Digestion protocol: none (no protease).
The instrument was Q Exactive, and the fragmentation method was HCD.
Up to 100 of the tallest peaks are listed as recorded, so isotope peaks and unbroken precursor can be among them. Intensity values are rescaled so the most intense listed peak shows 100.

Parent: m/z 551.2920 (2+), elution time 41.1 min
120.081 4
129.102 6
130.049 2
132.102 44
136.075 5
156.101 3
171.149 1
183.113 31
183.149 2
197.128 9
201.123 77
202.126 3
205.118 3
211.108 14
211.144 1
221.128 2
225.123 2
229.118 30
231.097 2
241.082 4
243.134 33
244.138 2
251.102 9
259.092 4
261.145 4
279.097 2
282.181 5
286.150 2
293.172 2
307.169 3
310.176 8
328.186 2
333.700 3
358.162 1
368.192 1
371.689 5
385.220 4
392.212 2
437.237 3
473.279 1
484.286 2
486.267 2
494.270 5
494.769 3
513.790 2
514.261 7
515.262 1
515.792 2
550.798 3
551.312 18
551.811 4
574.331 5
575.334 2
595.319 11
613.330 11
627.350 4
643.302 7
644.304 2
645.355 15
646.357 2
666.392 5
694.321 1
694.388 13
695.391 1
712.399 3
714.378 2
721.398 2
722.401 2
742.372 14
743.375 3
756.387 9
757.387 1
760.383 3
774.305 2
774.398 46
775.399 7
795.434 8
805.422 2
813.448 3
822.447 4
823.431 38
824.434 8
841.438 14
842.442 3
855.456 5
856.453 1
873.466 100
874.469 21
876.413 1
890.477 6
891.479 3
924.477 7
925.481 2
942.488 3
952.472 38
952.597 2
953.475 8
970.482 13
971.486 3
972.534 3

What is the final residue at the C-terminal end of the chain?
Leucine or isoleucine (L/I).

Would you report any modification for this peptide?
Nope.

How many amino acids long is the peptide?
9 amino acid residues.

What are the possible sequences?
EVVERVEEL
How sure: firm

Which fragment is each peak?
873.466 -> y7 | 201.123 -> a2 | 774.398 -> y6 | 132.102 -> y1 | 823.431 -> b7-H2O | 952.472 -> b8-H2O | 243.134 -> y2-H2O | 229.118 -> b2 | 874.469 -> y7 iso1 | 645.355 -> y5 | 841.438 -> b7 | 211.108 -> b2-H2O | 970.482 -> b8 | 694.388 -> b6-H2O | 595.319 -> b5-H2O | 613.330 -> b5 | 756.387 -> y6-H2O | 953.475 -> b8-H2O iso1 | 824.434 -> b7-H2O iso1 | 310.176 -> b3-H2O | 514.261 -> internal ERVE | 775.399 -> y6 iso1 | 855.456 -> y7-H2O | 385.220 -> internal VER | 261.145 -> y2 | 259.092 -> internal EE | 627.350 -> y5-H2O | 241.082 -> internal EE-H2O | 712.399 -> b6 | 437.237 -> y7^2 | 972.534 -> y8 | 971.486 -> b8 iso1 | 813.448 -> a7 | 307.169 -> b5^2 | 202.126 -> a2 iso1 | 842.442 -> b7 iso1 | 942.488 -> a8 | 646.357 -> y5 iso1 | 484.286 -> internal VVER | 244.138 -> y2-H2O iso1 | 231.097 -> internal EE-CO | 328.186 -> b3 | 286.150 -> internal ER | 856.453 -> y7-H2O iso1 | 358.162 -> internal VEE | 515.262 -> internal ERVE iso1 | 695.391 -> b6-H2O iso1 | 757.387 -> y6-H2O iso1

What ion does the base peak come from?
At m/z 873.466 the ion is y7, which denotes the last 7 residues (VERVEEL), charge 1+.

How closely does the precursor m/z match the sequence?
That is an error of -1.7 ppm, since the calculated m/z is 551.2930.

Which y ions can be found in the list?
y1, y2, y5, y6, y7 and y8.

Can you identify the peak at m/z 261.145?
m/z: 261.145 | Ion: y2 | Description: the last 2 residues (EL), charge 1+